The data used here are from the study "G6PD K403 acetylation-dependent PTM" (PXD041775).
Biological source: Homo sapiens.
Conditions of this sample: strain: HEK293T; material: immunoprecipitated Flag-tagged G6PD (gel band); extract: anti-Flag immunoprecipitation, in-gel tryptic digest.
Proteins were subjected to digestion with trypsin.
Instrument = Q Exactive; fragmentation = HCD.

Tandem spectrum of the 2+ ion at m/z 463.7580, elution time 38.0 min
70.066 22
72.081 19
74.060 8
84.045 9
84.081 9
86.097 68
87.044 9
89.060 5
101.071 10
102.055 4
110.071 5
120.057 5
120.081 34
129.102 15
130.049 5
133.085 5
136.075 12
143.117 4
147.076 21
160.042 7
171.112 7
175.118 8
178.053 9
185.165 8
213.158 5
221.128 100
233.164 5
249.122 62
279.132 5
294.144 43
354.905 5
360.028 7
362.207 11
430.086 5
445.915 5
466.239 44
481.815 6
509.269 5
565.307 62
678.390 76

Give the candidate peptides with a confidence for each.
TFIVGYAR (95%)

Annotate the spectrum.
{"72.081": "V immonium", "74.060": "a1", "86.097": "L/I immonium", "120.081": "F immonium", "136.075": "Y immonium", "175.118": "y1", "185.165": "internal-IV-CO", "213.158": "internal-IV", "221.128": "a2", "249.122": "b2", "362.207": "b3", "466.239": "y4", "565.307": "y5", "678.390": "y6"}

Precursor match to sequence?
The error is -0.8 ppm, given a calculated m/z of 463.7584.

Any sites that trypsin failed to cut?
It has none.

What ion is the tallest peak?
m/z 221.128 is a2: the first 2 residues (TF), charge 1+, minus CO.

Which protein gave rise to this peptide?
Glucose-6-phosphate 1-dehydrogenase (G6PD, P11413), residues 65 to 72.